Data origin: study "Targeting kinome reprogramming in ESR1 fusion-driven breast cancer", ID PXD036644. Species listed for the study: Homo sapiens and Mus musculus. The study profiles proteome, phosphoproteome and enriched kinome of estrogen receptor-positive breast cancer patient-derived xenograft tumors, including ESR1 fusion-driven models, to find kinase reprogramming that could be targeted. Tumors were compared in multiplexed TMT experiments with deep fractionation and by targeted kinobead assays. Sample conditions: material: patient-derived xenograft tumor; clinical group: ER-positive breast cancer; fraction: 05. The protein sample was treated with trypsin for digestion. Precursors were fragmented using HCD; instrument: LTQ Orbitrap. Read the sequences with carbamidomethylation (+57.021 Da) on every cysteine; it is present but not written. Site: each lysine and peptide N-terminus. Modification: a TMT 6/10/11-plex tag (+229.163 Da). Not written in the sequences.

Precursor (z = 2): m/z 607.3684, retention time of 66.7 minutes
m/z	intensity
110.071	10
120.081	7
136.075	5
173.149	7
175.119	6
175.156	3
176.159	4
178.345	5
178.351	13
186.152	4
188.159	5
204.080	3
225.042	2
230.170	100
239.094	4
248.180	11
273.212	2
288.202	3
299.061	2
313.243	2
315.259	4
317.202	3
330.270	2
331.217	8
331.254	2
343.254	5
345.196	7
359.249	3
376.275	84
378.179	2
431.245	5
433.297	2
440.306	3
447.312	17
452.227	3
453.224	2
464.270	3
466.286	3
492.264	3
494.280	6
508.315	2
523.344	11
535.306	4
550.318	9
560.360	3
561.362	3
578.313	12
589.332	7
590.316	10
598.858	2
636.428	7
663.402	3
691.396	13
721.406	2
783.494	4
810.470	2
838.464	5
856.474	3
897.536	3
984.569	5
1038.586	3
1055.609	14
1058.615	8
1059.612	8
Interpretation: SGFGIFK
Confidence in the match: leaning
Other possibilities: SGGFIFK (doubtful)
Two adjacent residues could be the other way round.
Assignments for the leading candidate: 120.081 (Imm-F), 230.170 (intact tag), 317.202 (b1), 359.249 (y1-NH3), 376.275 (y1), 523.344 (y2), 550.318 (a4), 578.313 (b4), 598.858 (parent-NH3^2), 636.428 (y3), 663.402 (a5), 691.396 (b5), 810.470 (a6), 838.464 (b6), 897.536 (y6)